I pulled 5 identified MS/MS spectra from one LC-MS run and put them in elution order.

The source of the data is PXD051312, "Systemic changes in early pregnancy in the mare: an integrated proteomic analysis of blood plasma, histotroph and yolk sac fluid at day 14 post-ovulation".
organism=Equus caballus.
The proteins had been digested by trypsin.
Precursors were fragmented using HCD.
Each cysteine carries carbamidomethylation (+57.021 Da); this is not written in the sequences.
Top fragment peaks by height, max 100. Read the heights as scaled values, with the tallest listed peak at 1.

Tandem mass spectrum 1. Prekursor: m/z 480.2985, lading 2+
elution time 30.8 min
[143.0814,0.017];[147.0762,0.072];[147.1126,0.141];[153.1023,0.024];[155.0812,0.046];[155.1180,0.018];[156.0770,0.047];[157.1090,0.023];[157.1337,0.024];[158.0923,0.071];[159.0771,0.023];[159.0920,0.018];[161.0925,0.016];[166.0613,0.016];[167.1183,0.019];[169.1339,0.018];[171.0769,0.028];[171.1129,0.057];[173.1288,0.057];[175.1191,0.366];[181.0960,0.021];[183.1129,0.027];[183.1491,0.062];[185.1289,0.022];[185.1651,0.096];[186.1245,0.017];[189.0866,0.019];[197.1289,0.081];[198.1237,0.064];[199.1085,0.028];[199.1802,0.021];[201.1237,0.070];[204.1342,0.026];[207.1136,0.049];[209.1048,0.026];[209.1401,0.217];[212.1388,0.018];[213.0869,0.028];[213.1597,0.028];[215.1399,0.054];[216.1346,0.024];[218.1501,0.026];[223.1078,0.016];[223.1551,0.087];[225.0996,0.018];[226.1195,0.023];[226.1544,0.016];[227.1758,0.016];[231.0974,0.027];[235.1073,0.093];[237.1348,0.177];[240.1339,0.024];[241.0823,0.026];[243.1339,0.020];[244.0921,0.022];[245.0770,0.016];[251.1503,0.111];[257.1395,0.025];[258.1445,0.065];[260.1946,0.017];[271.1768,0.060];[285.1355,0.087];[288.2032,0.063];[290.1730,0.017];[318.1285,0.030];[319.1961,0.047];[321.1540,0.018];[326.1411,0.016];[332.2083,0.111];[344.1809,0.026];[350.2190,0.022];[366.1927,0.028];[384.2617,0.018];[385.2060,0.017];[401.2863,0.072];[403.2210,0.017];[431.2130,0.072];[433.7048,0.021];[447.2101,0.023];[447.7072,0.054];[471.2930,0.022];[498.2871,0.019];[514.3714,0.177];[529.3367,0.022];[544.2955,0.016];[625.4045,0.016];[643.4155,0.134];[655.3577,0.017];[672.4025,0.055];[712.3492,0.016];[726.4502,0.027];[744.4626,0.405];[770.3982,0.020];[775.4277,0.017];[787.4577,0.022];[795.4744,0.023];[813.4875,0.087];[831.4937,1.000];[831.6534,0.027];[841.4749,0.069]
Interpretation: KSTELLIR
ID confidence: secure
Modifications: none
Neutral mass: 958.582 Da
What each peak is:
* 831.4937 = y7
* 744.4626 = y6
* 175.1191 = y1
* 514.3714 = y4
* 643.4155 = y5
* 813.4875 = y7-H2O
* 431.2130 = int. STEL
* 401.2863 = y3
* 158.0923 = y1-NH3
* 198.1237 = b2-H2O
* 288.2032 = y2
* 271.1768 = y2-NH3
* 215.1399 = int. EL-CO
* 318.1285 = int. STE
* 199.1085 = b2-NH3
* 171.0769 = int. ST-H2O
* 213.0869 = int. TE-H2O
* 231.0974 = int. TE
* 726.4502 = y6-H2O
* 344.1809 = int. TEL
* 216.1346 = b2
* 157.1090 = y1-H2O
* 471.2930 = precursor-H2O(2+)
* 199.1802 = int. LL-CO
* 243.1339 = int. EL
* 189.0866 = int. ST
* 384.2617 = y3-NH3
* 161.0925 = int. ST-CO
* 625.4045 = y5-H2O
* 227.1758 = int. LL

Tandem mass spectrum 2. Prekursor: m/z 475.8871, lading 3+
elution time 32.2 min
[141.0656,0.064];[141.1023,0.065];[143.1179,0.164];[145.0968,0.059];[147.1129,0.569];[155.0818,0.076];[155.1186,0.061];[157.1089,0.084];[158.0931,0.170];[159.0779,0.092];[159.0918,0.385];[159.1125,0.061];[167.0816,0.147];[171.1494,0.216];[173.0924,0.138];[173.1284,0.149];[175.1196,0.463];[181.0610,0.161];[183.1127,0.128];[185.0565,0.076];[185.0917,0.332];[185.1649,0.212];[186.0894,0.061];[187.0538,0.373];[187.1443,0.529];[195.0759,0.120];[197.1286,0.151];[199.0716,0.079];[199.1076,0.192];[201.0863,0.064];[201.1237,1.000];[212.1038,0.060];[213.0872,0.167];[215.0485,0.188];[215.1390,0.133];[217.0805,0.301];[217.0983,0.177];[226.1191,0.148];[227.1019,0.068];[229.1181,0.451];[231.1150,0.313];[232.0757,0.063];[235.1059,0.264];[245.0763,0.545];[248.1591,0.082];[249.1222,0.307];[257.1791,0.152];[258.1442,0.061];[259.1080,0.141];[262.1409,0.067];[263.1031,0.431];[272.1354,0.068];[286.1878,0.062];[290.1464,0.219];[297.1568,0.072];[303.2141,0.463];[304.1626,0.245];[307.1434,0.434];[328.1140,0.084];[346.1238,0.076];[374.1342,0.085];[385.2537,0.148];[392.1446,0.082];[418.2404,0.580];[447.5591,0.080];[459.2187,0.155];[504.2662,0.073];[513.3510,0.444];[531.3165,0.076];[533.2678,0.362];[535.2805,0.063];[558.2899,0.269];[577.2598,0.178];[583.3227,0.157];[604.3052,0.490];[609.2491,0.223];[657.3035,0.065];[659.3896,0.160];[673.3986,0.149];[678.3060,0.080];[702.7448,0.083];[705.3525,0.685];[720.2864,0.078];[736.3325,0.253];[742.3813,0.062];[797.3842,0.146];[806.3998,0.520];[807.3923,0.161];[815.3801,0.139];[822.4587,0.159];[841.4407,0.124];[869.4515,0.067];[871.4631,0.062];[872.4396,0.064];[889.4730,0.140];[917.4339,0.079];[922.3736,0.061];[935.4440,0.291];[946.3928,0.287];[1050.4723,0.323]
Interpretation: VEFDETTADDRK
ID confidence: secure
Modifications: none
Neutral mass: 1424.639 Da
What each peak is:
* 201.1237 = a2
* 705.3525 = y6
* 418.2404 = y3
* 147.1129 = y1
* 806.3998 = y7
* 604.3052 = y5
* 303.2141 = y2
* 229.1181 = b2
* 533.2678 = y4
* 1050.4723 = y9
* 935.4440 = y8
* 459.2187 = y8-H2O(2+)
* 374.1342 = int. EFD-H2O
* 328.1140 = int. DET-H2O
* 392.1446 = int. EFD
* 917.4339 = y8-H2O
* 346.1238 = int. DET
* 286.1878 = y2-NH3

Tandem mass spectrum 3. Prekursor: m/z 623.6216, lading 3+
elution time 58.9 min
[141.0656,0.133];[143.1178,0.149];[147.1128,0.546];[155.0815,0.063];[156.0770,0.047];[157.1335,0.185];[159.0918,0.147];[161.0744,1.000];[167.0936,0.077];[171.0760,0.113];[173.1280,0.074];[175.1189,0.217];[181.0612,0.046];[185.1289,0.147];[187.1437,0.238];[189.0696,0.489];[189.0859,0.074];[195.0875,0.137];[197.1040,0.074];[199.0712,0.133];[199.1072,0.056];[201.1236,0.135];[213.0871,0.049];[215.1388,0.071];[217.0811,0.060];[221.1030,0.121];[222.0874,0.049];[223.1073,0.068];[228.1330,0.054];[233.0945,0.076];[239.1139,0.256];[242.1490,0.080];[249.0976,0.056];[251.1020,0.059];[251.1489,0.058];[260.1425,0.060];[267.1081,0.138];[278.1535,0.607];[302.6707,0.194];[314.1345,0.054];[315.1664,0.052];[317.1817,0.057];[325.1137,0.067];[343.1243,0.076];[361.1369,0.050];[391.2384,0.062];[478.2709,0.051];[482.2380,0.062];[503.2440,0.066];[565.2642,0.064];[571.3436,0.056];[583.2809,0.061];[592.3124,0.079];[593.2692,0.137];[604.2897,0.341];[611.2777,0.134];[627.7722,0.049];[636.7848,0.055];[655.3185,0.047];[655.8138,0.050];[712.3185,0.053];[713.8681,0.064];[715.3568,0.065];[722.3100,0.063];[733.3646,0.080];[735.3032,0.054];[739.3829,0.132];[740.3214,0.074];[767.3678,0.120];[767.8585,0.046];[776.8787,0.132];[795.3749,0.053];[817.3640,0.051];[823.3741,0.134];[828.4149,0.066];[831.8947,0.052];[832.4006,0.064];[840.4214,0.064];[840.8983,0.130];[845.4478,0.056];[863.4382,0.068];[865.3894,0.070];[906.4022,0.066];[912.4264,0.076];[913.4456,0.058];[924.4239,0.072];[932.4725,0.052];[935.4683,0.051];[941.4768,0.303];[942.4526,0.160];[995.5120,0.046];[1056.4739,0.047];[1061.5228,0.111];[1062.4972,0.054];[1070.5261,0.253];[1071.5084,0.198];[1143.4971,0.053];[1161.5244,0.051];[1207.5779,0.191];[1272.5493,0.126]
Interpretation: GMESSGIHETTFNSIMK
ID confidence: secure
Modifications: none
Neutral mass: 1867.843 Da
What each peak is:
* 161.0744 = a2
* 278.1535 = y2
* 147.1128 = y1
* 189.0696 = b2
* 604.2897 = y10(2+)
* 941.4768 = y8
* 1070.5261 = y9
* 1207.5779 = y10
* 739.3829 = y6
* 840.8983 = y15(2+)
* 767.3678 = y14-H2O(2+)
* 592.3124 = y5
* 840.4214 = y7
* 832.4006 = y15-H2O(2+) iso1
* 391.2384 = y3
* 260.1425 = y2-H2O
* 831.8947 = y15-H2O(2+)
* 315.1664 = int. NSI
* 478.2709 = y4
* 361.1369 = int. ESSG
* 767.8585 = y14-NH3(2+)

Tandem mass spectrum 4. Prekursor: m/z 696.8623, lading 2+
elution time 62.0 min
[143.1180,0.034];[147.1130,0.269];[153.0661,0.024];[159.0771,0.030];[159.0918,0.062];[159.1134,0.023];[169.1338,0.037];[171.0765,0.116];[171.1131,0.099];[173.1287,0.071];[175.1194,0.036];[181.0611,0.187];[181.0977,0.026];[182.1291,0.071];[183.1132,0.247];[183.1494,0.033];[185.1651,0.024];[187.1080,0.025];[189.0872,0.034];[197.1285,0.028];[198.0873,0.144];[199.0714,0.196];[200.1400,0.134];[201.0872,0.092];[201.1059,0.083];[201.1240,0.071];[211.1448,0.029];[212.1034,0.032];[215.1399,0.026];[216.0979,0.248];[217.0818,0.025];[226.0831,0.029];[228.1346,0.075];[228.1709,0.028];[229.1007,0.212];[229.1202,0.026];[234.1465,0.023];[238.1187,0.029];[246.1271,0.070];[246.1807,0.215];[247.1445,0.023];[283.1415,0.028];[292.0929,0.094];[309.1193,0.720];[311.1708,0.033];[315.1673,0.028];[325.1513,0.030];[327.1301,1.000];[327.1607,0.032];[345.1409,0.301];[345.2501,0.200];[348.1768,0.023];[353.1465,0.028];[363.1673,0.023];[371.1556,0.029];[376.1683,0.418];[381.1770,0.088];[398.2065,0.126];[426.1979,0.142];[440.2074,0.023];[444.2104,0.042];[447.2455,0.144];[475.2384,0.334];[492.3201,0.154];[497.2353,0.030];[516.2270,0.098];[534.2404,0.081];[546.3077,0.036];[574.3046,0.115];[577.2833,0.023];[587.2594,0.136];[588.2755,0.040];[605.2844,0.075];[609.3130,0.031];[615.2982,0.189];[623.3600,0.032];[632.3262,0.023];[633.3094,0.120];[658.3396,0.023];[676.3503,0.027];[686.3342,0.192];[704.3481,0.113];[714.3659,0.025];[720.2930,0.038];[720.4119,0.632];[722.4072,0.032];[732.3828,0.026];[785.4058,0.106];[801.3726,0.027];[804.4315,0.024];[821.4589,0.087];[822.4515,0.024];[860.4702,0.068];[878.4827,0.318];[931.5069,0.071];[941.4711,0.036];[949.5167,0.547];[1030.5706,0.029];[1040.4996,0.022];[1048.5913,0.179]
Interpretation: ESQVAGTPMFVVK
ID confidence: secure
Modifications: none
Neutral mass: 1391.710 Da
What each peak is:
* 327.1301 = b3-H2O
* 720.4119 = y6
* 949.5167 = y9
* 376.1683 = int. PMF
* 475.2384 = int. PMFV
* 878.4827 = y8
* 345.1409 = b3
* 147.1130 = y1
* 216.0979 = int. SQ
* 246.1807 = y2
* 229.1007 = int. PM
* 345.2501 = y3
* 199.0714 = b2-H2O
* 1048.5913 = y10
* 492.3201 = y4
* 198.0873 = int. SQ-H2O
* 426.1979 = b4-H2O
* 200.1400 = int. QV-CO
* 574.3046 = int. PMFVV
* 171.1131 = int. VA
* 821.4589 = y7
* 201.1059 = int. PM-CO
* 228.1346 = int. QV
* 931.5069 = y9-H2O
* 860.4702 = y8-H2O
* 444.2104 = b4
* 189.0872 = a2
* 143.1180 = int. VA-CO
* 623.3600 = y5
* 497.2353 = b5-H2O
* 159.0771 = int. GT
* 1030.5706 = y10-H2O
* 228.1709 = y2-H2O
* 315.1673 = int. SQV
* 217.0818 = b2
* 804.4315 = y7-NH3
* 247.1445 = int. FV

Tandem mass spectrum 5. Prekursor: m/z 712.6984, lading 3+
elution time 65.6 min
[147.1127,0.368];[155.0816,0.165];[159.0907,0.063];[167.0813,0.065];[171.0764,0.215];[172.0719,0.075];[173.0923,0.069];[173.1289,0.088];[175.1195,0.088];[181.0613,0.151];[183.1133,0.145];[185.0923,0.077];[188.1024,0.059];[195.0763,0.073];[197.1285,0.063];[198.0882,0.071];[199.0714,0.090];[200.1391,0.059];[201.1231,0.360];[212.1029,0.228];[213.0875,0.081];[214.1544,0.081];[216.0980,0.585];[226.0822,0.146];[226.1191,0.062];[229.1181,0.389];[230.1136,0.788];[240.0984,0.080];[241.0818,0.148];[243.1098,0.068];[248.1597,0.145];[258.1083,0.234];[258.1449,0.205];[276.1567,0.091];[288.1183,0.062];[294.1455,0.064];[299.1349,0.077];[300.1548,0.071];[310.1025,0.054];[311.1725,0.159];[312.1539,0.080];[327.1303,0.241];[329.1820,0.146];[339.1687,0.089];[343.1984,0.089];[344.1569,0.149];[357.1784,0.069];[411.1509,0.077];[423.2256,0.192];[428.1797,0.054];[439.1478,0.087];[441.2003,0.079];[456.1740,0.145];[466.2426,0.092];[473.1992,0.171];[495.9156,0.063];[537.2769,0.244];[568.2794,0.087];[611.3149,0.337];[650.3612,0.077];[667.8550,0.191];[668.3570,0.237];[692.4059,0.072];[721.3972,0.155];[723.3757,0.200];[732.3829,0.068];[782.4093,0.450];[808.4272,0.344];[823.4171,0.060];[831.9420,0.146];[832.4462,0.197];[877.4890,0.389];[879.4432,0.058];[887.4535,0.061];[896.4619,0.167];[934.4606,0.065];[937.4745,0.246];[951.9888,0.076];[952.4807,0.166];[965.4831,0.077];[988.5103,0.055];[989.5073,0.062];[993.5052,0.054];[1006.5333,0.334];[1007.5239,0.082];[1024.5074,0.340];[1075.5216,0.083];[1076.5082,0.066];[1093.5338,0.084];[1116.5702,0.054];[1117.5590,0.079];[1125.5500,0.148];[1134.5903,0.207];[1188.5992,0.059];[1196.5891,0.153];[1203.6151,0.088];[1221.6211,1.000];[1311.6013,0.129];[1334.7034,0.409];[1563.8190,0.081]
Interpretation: TNQEVTQISQEGQRIFEK at M+1
ID confidence: secure
Modifications: none
Neutral mass: 2135.073 Da (M+1 peak)
What each peak is:
* 1221.6211 = y10
* 230.1136 = int. TQ
* 216.0980 = b2
* 782.4093 = y13(2+)
* 1334.7034 = y11
* 229.1181 = int. EV
* 877.4890 = y7
* 147.1127 = y1
* 201.1231 = int. VT
* 611.3149 = y10(2+)
* 1006.5333 = y8
* 327.1303 = b3-NH3
* 668.3570 = y11(2+) iso1
* 258.1083 = int. QE
* 212.1029 = int. TQ-H2O
* 1134.5903 = y9
* 258.1449 = y2-H2O
* 723.3757 = y12-NH3(2+)
* 832.4462 = y14(2+) iso1
* 423.2256 = y3
* 667.8550 = y11(2+)
* 473.1992 = b4
* 896.4619 = y15(2+)
* 311.1725 = int. VTQ-H2O
* 344.1569 = b3
* 329.1820 = int. VTQ
* 831.9420 = y14(2+)
* 183.1133 = int. VT-H2O
* 456.1740 = b4-NH3
* 276.1567 = y2
* 199.0714 = b2-NH3
* 339.1687 = int. QEV-H2O
* 343.1984 = int. TQI
* 1203.6151 = y10-H2O
* 173.1289 = int. VT-CO
* 1563.8190 = y13
* 240.0984 = int. QE-H2O
* 1117.5590 = y9-NH3
* 951.9888 = y16-NH3(2+)
* 692.4059 = y5
* 198.0882 = b2-H2O
* 357.1784 = int. QEV
* 243.1098 = int. NQ
* 989.5073 = y8-NH3
* 887.4535 = y15-H2O(2+)
* 188.1024 = a2
* 1116.5702 = y9-H2O